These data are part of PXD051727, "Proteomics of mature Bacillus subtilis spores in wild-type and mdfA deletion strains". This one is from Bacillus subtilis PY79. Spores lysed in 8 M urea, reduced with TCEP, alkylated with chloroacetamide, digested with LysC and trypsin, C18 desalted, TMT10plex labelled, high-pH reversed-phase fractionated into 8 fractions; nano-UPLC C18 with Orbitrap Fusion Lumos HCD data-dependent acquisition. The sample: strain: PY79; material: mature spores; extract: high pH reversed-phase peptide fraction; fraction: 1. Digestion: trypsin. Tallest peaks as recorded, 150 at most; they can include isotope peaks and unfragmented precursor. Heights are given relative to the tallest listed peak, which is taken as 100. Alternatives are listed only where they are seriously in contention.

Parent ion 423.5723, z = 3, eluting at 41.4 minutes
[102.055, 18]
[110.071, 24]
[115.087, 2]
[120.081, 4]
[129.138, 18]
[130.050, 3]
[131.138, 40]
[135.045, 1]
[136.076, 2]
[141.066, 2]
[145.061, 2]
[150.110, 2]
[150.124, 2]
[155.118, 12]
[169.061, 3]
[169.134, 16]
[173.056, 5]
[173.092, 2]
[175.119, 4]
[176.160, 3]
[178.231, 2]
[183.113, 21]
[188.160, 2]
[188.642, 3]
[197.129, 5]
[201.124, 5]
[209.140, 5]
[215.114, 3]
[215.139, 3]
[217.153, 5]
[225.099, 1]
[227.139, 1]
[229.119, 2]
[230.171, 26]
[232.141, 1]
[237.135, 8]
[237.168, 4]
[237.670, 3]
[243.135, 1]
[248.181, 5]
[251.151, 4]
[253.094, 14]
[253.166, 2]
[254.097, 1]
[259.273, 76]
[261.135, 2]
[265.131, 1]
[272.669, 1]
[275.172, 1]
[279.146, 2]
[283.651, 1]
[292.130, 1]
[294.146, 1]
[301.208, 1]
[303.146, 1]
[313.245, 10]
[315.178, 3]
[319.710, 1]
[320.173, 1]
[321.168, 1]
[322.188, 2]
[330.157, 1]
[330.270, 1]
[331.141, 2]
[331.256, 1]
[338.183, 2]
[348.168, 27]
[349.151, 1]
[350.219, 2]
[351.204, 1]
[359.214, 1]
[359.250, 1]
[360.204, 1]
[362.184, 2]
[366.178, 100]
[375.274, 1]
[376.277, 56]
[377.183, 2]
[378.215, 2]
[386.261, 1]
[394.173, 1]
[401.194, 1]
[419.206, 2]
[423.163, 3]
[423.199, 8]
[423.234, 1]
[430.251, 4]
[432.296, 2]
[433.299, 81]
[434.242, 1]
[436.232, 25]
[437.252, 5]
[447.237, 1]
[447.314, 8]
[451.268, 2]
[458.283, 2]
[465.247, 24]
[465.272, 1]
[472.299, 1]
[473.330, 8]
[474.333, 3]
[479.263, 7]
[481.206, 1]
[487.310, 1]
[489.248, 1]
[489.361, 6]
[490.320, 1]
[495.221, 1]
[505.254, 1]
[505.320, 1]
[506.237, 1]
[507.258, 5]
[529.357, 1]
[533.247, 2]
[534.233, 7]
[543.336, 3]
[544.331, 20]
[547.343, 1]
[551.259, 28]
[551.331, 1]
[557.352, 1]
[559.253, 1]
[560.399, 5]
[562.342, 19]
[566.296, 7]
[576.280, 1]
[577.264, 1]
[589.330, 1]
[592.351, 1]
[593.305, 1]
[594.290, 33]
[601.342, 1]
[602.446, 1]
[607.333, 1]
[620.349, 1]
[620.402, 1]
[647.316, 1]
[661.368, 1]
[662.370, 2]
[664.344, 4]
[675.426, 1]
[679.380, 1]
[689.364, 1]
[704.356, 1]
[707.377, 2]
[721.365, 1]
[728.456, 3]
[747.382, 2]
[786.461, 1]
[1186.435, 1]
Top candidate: DLHVEIEGK[+229.1629] 0.99
Molecular formula: C53[13C]4H94N13[15N]O18
Error: -1.9 ppm
Matched intensity: 57%
From protein: Vegetative protein 296 (sufC, P80866)
Position in protein: 10-18
Taxon: Bacillus subtilis
Observed mass: 1267.695 Da
Explained peaks:
102.055 → E immonium
110.071 → H immonium
129.138 → reporter
131.138 → reporter
188.642 → y_1++
201.124 → a_2
209.140 → int HV-CO
215.139 → int EI-CO
217.153 → y_2++
229.119 → b_2
230.171 → whole tag
237.135 → int HV
243.135 → int EI
251.151 → int LH
272.669 → y_3-H2O++
338.183 → a_3
348.168 → b_3-H2O
350.219 → int LHV
359.250 → y_1-NH3
366.178 → b_3
376.277 → y_1
433.299 → y_2
437.252 → a_4
447.237 → b_4-H2O
465.247 → b_4
479.263 → int LHVE
544.331 → y_3-H2O
562.342 → y_3
566.296 → a_5
576.280 → b_5-H2O
594.290 → b_5
675.426 → y_4
679.380 → a_6
689.364 → b_6-H2O
707.377 → b_6
786.461 → y_5-H2O